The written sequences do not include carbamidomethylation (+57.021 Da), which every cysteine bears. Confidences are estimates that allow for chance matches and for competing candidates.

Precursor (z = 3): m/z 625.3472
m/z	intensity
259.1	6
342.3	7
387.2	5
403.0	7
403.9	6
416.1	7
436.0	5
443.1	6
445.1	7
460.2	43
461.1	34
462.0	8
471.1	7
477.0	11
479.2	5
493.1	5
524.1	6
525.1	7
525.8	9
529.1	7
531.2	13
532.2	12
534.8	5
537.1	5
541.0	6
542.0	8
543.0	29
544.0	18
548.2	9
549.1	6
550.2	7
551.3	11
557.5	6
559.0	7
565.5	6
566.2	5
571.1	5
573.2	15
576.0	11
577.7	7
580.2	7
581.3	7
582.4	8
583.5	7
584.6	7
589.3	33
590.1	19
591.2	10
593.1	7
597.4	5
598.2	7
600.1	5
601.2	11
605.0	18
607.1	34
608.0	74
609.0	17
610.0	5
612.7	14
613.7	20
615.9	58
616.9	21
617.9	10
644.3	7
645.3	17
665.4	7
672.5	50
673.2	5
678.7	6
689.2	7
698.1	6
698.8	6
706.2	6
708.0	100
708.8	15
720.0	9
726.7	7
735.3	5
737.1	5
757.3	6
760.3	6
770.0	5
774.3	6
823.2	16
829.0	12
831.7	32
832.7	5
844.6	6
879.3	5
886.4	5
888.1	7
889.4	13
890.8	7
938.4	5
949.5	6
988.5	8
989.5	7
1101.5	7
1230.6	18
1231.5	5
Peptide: VLEYLAAEVLELAGNAAK
Est. probability: 0.99
Runners-up: -
Modifications: none
Elemental formula: C85H140N20O27
Intensity explained: 35%
Bonds covered: 10 of 17
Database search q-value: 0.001
Observed mass: 1873.020 Da
Residues the ladder does not order: E3-A7, G14-A16, A17-K18
Peak assignments: 460.2 (y5), 531.2 (y6), 644.3 (y7), 886.4 (y9), 831.7 (y16^2+), 888.1 (y17^2+), 760.3 (b7), 889.4 (b8), 988.5 (b9), 1101.5 (b10), 551.3 (b10^2+), 1230.6 (b11), 615.9 (b11^2+), 672.5 (b12^2+), 708.0 (b13^2+), 829.0 (b16^2+), 607.1 (b11-H2O^2+), 1231.5 (b11 iso1)

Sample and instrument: The protease used was trypsin. The fragmentation method was CID. Low-resolution MS/MS; allow 0.5 m/z on fragment masses.